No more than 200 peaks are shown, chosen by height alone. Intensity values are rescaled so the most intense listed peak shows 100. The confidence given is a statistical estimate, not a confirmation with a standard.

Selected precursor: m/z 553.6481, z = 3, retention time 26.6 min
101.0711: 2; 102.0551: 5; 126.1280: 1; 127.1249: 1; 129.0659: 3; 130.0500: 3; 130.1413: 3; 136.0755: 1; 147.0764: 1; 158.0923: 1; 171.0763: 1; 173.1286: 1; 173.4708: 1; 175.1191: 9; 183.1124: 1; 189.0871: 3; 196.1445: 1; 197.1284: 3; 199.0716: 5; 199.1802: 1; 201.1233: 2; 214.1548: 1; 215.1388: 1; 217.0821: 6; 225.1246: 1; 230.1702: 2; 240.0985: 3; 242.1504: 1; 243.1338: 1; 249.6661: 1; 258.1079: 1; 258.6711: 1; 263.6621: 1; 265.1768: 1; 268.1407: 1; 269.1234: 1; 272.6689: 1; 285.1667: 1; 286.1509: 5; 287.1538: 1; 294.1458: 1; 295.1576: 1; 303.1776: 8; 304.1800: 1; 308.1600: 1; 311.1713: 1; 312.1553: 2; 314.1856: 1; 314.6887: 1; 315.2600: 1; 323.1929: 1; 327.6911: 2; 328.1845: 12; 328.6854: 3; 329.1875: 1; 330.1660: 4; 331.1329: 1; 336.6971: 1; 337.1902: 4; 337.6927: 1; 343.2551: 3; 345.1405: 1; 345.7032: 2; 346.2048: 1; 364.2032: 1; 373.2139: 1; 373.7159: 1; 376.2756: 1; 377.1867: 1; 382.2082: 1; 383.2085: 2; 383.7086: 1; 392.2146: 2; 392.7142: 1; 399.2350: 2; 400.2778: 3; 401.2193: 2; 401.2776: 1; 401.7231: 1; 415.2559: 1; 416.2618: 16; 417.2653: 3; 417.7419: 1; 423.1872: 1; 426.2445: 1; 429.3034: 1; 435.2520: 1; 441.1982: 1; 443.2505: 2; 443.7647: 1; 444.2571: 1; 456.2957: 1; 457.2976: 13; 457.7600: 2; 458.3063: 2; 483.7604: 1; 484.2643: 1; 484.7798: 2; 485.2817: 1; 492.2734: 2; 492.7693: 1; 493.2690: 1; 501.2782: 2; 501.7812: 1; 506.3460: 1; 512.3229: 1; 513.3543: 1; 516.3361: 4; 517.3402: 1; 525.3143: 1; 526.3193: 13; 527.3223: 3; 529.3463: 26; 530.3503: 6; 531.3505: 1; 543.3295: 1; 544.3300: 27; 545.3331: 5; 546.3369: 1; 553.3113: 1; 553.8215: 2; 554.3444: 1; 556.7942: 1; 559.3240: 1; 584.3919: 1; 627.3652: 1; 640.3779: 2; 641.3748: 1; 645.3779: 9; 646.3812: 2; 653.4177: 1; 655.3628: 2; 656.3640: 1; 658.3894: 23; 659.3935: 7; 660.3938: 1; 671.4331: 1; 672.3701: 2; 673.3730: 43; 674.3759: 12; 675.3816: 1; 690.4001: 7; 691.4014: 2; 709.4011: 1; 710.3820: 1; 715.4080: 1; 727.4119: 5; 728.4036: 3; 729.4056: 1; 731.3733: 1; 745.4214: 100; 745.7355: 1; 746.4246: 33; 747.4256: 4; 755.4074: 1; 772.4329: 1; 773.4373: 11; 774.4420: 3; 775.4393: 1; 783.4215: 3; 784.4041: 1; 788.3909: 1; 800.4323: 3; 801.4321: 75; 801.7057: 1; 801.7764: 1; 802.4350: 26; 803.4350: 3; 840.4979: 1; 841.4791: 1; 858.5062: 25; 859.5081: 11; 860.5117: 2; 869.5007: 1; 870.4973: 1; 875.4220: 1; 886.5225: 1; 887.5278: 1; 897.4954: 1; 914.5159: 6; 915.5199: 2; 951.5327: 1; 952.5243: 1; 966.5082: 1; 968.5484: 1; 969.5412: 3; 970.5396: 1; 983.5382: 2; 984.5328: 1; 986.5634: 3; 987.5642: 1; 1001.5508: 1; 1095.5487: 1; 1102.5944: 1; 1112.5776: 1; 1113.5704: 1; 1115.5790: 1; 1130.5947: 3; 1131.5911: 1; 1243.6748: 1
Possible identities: {"(+229.16)-LGGSEQISELIQR": 0.99}
PTMs: a TMT 6/10/11-plex tag on the N-terminus | Matched intensity: 85% | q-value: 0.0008
Matched peaks: 175.1191 y1, 303.1776 y2, 416.2618 y3, 529.3463 y4, 265.1768 y4²⁺, 658.3894 y5, 745.4214 y6, 373.2139 y6²⁺, 858.5062 y7, 986.5634 y8, 343.2551 b1, 400.2778 b2, 457.2976 b3, 544.3300 b4, 673.3730 b5, 801.4321 b6, 914.5159 b7, 1001.5508 b8, 1130.5947 b9, 1243.6748 b10, 158.0923 y1-NH3, 285.1667 y2-H2O, 286.1509 y2-NH3, 399.2350 y3-NH3, 512.3229 y4-NH3, 640.3779 y5-H2O, 727.4119 y6-H2O, 840.4979 y7-H2O, 841.4791 y7-NH3, 968.5484 y8-H2O, 969.5412 y8-NH3, 484.7798 y8-H2O²⁺, 526.3193 b4-H2O, 655.3628 b5-H2O, 783.4215 b6-H2O, 784.4041 b6-NH3, 897.4954 b7-NH3, 983.5382 b8-H2O, 1112.5776 b9-H2O, 1113.5704 b9-NH3, 315.2600 a1, 429.3034 a3, 516.3361 a4, 645.3779 a5, 773.4373 a6, 886.5225 a7, 1102.5944 a9, 173.1286 internal-IS-CO, 183.1124 internal-IS-H2O, 189.0871 internal-SE-CO, 199.0716 internal-SE-H2O, 201.1233 internal-IS, 214.1548 internal-QI-CO, 215.1388 internal-EL-CO, 217.0821 internal-SE, 225.1246 internal-EL-H2O, 240.0985 internal-EQ-H2O, 242.1504 internal-QI, 243.1338 internal-EL, 258.1079 internal-EQ, 312.1553 internal-ISE-H2O, 330.1660 internal-ISE, 345.1405 internal-SEQ, 443.2505 internal-ISEL, 101.0711 immonium Q, 102.0551 immonium E, 230.1702 intact tag, 126.1280 tag reporter, 127.1249 tag reporter, 130.1413 tag reporter, 287.1538 y2-NH3+i, 304.1800 y2+i, 373.7159 y6²⁺+i, 401.2776 b2+i, 417.2653 y3+i, 444.2571 internal-ISEL+i, 485.2817 y8-H2O²⁺+i, 517.3402 a4+i, 527.3223 b4-H2O+i, 530.3503 y4+i, 531.3505 y4+2i, 545.3331 b4+i, 546.3369 b4+2i, 646.3812 a5+i, 656.3640 b5-H2O+i, 659.3935 y5+i, 660.3938 y5+2i, 674.3759 b5+i, 675.3816 b5+2i, 746.4246 y6+i, 747.4256 y6+2i, 774.4420 a6+i, 775.4393 a6+2i, 802.4350 b6+i, 803.4350 b6+2i, 859.5081 y7+i, 860.5117 y7+2i, 887.5278 a7+i, 915.5199 b7+i, 970.5396 y8-NH3+i, 984.5328 b8-H2O+i, 987.5642 y8+i, 1131.5911 b9+i

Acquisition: The sample material stems from Chlamydomonas reinhardtii. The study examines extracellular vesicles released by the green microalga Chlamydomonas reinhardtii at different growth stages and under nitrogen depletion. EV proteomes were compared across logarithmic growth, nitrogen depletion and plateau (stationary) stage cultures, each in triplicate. Sample conditions: material: extracellular vesicles from culture medium. Enzyme: trypsin. Spectra from Orbitrap Fusion, fragmentation method HCD.